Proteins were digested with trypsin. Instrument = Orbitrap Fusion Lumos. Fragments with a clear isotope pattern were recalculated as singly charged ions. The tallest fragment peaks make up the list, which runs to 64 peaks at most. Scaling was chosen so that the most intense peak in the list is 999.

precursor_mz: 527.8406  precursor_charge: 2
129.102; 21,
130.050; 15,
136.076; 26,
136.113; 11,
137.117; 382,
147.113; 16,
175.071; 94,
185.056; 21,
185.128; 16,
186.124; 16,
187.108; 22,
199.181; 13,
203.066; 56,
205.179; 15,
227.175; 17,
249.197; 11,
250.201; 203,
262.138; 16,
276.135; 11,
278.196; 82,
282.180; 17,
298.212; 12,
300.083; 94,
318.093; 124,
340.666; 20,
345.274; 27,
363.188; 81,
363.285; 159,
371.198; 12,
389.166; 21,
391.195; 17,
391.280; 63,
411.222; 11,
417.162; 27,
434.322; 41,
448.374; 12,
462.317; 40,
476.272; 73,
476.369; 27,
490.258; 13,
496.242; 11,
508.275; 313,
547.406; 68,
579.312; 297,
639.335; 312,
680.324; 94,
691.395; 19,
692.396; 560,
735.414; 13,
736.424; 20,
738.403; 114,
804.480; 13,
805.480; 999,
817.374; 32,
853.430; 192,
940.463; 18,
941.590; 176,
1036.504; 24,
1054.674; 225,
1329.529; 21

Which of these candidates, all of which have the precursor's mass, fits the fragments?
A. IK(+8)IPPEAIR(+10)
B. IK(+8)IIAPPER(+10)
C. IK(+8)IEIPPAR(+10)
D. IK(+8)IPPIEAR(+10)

B, i.e. IK(+8)IIAPPER(+10). The b and y ions that match come to 7 for A, 11 for B, 7 for C and 6 for D.

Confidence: 99%
Assigned peaks:
y1 185.128
int. II-CO 199.181
int. II 227.175
b2 250.201
int. IAP 282.180
int. IIA 298.212
b3-H2O 345.274
b3 363.285
y3 411.222
int. K(+8)IIA 434.322
a4 448.374
b4 476.369
y4 508.275
b5 547.406
y5 579.312
y6 692.396
y7 805.480
y8 941.590
precursor 1054.674